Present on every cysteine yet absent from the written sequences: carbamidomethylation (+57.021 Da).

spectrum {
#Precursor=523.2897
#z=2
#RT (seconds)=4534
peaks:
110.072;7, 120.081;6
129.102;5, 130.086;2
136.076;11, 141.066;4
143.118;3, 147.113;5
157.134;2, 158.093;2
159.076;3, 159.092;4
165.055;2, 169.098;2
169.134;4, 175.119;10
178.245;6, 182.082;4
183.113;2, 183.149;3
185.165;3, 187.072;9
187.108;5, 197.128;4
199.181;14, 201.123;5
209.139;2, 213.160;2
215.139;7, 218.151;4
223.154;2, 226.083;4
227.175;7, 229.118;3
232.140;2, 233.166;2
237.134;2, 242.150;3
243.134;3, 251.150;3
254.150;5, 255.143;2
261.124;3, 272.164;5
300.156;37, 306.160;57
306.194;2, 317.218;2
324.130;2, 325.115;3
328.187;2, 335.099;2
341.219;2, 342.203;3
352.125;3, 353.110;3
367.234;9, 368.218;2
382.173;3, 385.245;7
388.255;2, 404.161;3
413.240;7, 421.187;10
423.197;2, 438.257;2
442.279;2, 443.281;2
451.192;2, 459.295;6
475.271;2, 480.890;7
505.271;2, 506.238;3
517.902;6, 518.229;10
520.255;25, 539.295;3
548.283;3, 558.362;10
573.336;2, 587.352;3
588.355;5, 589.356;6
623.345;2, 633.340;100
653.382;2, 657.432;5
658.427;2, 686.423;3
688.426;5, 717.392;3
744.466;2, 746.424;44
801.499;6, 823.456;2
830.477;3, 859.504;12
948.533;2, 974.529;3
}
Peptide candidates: {"ADLILVDMR": "99%"}
Modified residues: none
Chemical formula: C45H80N12O14S
Precursor error: +1.0 ppm
Intensity explained: 58%
Precursor neutral mass: 1044.565 Da
Stretches of unproven order: none
Peak annotations: y1-NH3+ (158.093); a2+ (159.076); y1+ (175.119); internal LV-CO (185.165); b2+ (187.072); internal LI-CO (199.181); internal DL-CO (201.123); internal LV (213.160); internal LI (227.175); internal DL (229.118); a3+ (272.164); b3+ (300.156); y2+ (306.160); internal LVD (328.187); internal DLI (342.203); a4+ (385.245); y3-NH3+ (404.161); b4+ (413.240); y3+ (421.187); y4+ (520.255); y5+ (633.340); y6+ (746.424); y7+ (859.504); y8+ (974.529)

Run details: Sample organism: Moorella thermoacetica ATCC 39073. Recorded for this sample: strain: ATCC 39073. Peptides were produced with trypsin as the protease. Acquired on Orbitrap Fusion Lumos with HCD.